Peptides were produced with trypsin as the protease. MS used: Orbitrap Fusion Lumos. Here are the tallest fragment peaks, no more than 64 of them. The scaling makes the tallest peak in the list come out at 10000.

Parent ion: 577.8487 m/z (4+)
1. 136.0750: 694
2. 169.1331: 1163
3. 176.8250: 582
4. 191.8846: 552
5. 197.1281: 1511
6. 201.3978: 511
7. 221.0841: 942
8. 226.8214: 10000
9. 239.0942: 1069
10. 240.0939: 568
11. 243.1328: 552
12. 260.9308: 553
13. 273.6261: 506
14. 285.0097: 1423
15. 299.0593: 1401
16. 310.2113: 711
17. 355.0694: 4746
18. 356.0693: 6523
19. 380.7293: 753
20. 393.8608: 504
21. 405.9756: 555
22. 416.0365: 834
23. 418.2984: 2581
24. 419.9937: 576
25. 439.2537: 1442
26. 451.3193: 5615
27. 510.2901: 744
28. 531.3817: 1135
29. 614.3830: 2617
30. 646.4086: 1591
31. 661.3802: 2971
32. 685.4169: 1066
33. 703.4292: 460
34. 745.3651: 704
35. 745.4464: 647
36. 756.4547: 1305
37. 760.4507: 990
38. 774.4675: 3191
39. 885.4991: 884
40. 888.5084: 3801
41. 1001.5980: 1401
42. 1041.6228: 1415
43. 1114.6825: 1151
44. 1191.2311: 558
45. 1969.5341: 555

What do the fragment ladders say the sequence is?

A precursor at m/z 577.8487 with charge 4+ means a neutral mass of 2307.366 Da.

y series, C-terminal residue first, counted from water plus a proton (19.018):
y1 451.3193: +432.3015 = K(+304.21)
y2 614.3830: +163.0637 = Y
y3 685.4169: +71.0339 = A
y4 756.4547: +71.0378 = A
y5 885.4991: +129.0444 = E
End of the y ladder to MH+: 1422.87 = an unread stretch

b ions read from the N-terminal end; the starting point is a proton (1.007):
b1 418.2984: +417.2911 = L/I with the terminal +304.21
b2 531.3817: +113.0833 = L/I
b3 646.4086: +115.0269 = D
b4 703.4292: +57.0206 = G
b5 760.4507: +57.0215 = G
b6 888.5084: +128.0577 = Q
b7 1001.5980: +113.0896 = L/I
b8 1114.6825: +113.0845 = L/I

The complement of y 885.4991 lies 309.20 from b 1114.6825: an unread stretch

So far the sequence reads [TMTpro]-LLDGGQLL<309.20>EAAYK[TMTpro], with masses in place of the unread parts. Mass does not tell L from I, so L stands for either.

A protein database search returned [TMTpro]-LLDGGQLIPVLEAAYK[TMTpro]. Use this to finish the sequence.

Gap 309.20 -> PVL (309.205)
The whole peptide comes to 2307.370 Da, against 2307.366 measured.

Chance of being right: 0.99
Assignments: immonium Y at 136.0750; int(IPV) at 310.2113; b1 at 418.2984; int(PVLE) at 439.2537; y1 at 451.3193; int(PVLEA) at 510.2901; b2 at 531.3817; y2 at 614.3830; b3 at 646.4086; y3 at 685.4169; b4 at 703.4292; y4 at 756.4547; b5 at 760.4507; y5 at 885.4991; b6 at 888.5084; b7 at 1001.5980; b8 at 1114.6825